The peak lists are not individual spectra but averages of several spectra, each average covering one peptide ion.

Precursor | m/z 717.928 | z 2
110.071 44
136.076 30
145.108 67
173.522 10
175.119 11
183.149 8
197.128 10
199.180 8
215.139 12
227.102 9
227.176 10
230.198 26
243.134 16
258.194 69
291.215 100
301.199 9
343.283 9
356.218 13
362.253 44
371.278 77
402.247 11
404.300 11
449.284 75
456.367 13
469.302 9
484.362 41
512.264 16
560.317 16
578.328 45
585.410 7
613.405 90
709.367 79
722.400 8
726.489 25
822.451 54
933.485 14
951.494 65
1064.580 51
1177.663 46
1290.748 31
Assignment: (+144.10)-IIIEIMESAK(+144.10)
Confidence: secure, 99%
Other candidates: none
Modified residues: an iTRAQ 4-plex tag on the N-terminus and an iTRAQ 4-plex tag on K10 | Monoisotopic mass: 1433.8407 Da | Stretches of unproven order: none
Assignments:
291.215: y1+
362.253: y2+
449.284: y3+
578.328: y4+
709.367: y5+
822.451: y6+
951.494: y7+
1064.580: y8+
1177.663: y9+
258.194: b1+
371.278: b2+
484.362: b3+
613.405: b4+
726.489: b5+
560.317: y4-H2O+
933.485: y7-H2O+
230.198: a1+
343.283: a2+
456.367: a3+
585.410: a4+
199.180: internal-II-CO
215.139: internal-IE-CO
227.176: internal-II
243.134: internal-IE
356.218: internal-IIE
469.302: internal-IIEI
145.108: whole tag

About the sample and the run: The biological source of the sample is Plasmodium falciparum. Spectra were acquired by HCD fragmentation.